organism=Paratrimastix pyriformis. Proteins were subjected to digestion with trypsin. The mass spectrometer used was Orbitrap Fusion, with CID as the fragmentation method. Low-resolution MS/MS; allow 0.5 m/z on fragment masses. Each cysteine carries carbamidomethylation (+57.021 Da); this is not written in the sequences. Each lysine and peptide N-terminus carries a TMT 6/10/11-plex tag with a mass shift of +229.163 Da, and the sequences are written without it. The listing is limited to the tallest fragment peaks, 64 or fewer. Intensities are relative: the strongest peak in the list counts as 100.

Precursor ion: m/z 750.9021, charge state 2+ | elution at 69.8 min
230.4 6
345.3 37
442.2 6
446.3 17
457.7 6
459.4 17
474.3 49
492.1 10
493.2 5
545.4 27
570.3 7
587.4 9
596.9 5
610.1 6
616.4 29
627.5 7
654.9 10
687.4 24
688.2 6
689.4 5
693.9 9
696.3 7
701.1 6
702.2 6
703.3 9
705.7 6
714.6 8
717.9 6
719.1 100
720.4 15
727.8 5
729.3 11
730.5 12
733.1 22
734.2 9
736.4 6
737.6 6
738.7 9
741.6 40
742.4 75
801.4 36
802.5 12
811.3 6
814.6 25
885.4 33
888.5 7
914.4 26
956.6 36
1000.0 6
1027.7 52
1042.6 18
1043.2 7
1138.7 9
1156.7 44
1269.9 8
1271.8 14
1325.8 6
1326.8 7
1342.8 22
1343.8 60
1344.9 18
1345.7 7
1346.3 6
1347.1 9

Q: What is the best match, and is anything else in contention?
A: DEAAANIQGGLGR
P(correct): 0.99

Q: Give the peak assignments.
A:
742.4 prec-18(2+)
1027.7 y11
474.3 b2
1156.7 y12
345.3 y3 or b1
801.4 b6
956.6 y10
885.4 y9
616.4 b4
545.4 b3
914.4 b7
814.6 y8
687.4 b5
1042.6 b8
446.3 a2
459.4 y5
802.5 b6 M+1
1138.7 b10-18 or y12-18
587.4 y6
1269.9 b11
570.3 y6-17
1326.8 b12
688.2 b5 M+1

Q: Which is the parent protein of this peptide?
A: SH3 domain-containing protein (PAPYR_3065, A0ABQ8UNQ7), residues 186 to 198.

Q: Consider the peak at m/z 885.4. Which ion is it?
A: That's y9 at m/z 885.4, in other words the last 9 residues (ANIQGGLGR), charge 1+.

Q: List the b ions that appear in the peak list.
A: b2, b3, b4, b5, b6, b7, b8, b11 and b12.

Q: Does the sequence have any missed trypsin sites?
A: None.